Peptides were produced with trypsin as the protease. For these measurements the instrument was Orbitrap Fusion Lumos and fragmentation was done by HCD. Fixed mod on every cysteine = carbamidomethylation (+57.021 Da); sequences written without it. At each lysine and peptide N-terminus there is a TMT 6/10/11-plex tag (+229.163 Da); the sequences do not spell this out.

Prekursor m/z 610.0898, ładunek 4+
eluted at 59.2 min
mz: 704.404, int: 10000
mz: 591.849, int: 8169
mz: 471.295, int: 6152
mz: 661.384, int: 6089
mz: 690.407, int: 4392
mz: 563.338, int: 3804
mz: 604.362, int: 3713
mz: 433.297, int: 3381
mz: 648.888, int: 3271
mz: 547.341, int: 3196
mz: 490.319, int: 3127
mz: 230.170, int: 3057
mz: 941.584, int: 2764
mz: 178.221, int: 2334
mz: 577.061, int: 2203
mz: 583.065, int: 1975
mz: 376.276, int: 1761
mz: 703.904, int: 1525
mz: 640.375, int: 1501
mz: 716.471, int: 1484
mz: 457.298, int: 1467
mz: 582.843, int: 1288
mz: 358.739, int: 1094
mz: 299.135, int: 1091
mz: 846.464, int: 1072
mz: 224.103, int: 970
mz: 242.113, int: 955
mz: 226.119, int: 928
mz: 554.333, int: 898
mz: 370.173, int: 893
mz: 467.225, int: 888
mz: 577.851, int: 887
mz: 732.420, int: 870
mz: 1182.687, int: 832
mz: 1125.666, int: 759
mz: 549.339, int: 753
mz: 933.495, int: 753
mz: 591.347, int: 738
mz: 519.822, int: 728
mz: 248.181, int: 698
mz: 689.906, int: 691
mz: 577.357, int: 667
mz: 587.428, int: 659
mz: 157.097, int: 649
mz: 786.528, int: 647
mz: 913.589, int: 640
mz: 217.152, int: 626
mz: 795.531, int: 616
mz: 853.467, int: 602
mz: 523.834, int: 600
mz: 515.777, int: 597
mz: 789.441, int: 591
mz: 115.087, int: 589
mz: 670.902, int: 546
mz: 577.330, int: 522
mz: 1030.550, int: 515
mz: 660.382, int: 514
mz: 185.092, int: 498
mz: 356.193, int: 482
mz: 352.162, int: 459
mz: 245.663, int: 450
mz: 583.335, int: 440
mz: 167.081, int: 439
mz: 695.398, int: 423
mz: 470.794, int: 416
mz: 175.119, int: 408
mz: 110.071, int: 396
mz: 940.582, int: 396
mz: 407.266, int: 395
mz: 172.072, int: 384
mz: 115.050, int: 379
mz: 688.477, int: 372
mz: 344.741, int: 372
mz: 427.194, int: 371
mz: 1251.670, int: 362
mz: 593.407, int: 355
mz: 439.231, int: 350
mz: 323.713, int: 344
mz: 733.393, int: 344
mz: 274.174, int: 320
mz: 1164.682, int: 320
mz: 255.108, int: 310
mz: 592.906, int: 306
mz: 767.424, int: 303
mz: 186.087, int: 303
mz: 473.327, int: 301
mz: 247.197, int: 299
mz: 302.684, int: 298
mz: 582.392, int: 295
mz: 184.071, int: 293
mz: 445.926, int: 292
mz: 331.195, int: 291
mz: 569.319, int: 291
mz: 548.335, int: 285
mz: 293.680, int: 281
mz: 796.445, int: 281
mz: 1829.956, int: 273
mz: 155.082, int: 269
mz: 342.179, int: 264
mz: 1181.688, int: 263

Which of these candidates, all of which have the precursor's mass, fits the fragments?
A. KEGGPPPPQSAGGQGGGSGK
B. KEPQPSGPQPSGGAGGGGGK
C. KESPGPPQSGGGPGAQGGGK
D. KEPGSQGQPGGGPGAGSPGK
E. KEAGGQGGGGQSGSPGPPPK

B: KEPQPSGPQPSGGAGGGGGK. How many b and y ions match? 8 for A, 32 for B, 12 for C, 7 for D and 5 for E.

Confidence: 99%
Marked peaks: y1 = 376.276 | y2 = 433.297 | y2^2 = 217.152 | y3 = 490.319 | y3^2 = 245.663 | y4 = 547.341 | y4^2 = 274.174 | y5 = 604.362 | y5^2 = 302.684 | y6 = 661.384 | y6^2 = 331.195 | y7 = 732.420 | y8 = 789.441 | y9 = 846.464 | y10 = 933.495 | y11 = 1030.550 | y11^2 = 515.777 | b1 = 587.428 | b2 = 716.471 | b2^2 = 358.739 | b3^2 = 407.266 | b4 = 941.584 | b4^2 = 471.295 | b5^2 = 519.822 | b6 = 1125.666 | b6^2 = 563.338 | b7 = 1182.687 | b7^2 = 591.849 | b8^2 = 640.375 | b9^2 = 704.404 | b11^2 = 796.445 | b13^2 = 853.467 | b6-H2O^2 = 554.333 | b7-H2O = 1164.682 | b7-H2O^2 = 582.843 | b7-NH3^2 = 583.335 | b9-H2O^2 = 695.398 | a2 = 688.477 | a4 = 913.589 | internal-GG = 115.050 | internal-GP = 155.082 | internal-PS-CO = 157.097 | internal-PS-H2O = 167.081 | internal-GGG = 172.072 | internal-PS = 185.092 | internal-GGA = 186.087 | internal-PSG-H2O = 224.103 | internal-PQ = 226.119 | internal-PSG = 242.113 | internal-PSGG = 299.135 | internal-QPSG = 370.173 | internal-PSGGAG = 427.194 | internal-PQPSG = 467.225 | cleaved tag = 230.170